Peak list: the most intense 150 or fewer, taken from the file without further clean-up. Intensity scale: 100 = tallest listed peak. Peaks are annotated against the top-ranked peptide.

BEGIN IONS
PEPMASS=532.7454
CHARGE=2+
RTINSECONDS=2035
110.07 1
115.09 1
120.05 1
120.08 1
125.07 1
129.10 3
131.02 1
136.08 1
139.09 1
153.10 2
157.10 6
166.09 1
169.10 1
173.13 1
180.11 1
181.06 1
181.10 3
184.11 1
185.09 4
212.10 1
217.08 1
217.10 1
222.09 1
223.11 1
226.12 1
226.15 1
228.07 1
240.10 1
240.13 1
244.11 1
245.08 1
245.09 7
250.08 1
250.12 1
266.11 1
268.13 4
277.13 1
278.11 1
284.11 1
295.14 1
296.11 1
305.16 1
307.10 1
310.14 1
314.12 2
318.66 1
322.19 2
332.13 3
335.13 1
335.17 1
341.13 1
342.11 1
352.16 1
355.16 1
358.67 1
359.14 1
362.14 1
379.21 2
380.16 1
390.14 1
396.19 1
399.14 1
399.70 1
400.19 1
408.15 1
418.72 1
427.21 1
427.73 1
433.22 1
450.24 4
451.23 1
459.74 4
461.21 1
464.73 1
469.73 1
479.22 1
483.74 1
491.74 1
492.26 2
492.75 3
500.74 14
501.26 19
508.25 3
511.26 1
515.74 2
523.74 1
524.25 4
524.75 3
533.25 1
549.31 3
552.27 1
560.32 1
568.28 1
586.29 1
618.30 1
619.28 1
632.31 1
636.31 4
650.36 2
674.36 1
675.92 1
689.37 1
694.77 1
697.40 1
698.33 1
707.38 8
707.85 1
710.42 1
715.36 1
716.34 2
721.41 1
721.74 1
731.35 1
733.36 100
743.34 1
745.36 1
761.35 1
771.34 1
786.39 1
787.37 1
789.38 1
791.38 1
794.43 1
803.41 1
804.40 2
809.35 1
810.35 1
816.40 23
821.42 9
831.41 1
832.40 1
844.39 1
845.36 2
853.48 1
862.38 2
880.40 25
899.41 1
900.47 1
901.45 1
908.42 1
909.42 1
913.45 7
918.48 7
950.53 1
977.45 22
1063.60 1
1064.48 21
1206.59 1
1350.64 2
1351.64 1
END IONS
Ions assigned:
166.09: y1
223.11: y2
379.21: y3
508.25: y4
636.31: y5
318.66: y5 2+
733.36: y6
880.40: y7
977.45: y8
185.09: b2
332.13: b3
899.41: b8
618.30: y5-H2O
619.28: y5-NH3
310.14: y5-NH3 2+
715.36: y6-H2O
716.34: y6-NH3
358.67: y6-NH3 2+
816.40: y7-CH4SO
862.38: y7-H2O
913.45: y8-CH4SO
268.13: b3-CH4SO
314.12: b3-H2O
157.10: a2
500.74: prec-CH4SO 2+
523.74: prec-H2O 2+
1064.48: prec
226.12: int PQ
355.16: int PQE
511.26: int PQER
568.28: int PQERG
120.08: imm F
Sequence: SPM(ox)PQERGF (almost certain)
Monoisotopic mass: 1063.4757 Da; Intensity explained: 64%; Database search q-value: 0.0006; Protein match: AT-rich interactive domain-containing protein 1B (ARID1B, Q8NFD5); Position in protein: 854-862; Neutral mass: 1063.476 Da
Likely co-fragmented peptide: M(ox)PNGTVQRF, 2+, precursor 533.26. Ions: b2 245.09, y2 322.19, b3 359.14, y3 450.24, y4 549.31, y5 650.36, y6 707.38, y7 821.42, y8 918.48

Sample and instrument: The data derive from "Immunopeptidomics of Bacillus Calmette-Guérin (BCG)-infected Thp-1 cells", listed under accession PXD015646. The sample: organism: Homo sapiens infected with Mycobacterium bovis BCG; strain: THP-1; material: macrophage-like cells (PMA-differentiated); treatment: infection with BCG-GFP; extract: HLA class I-bound peptides (W6/32 immunoprecipitation); fraction: pooled even HPLC fractions. Take into account that no protease digestion was applied to these peptides. Spectra were acquired on Orbitrap Fusion Lumos.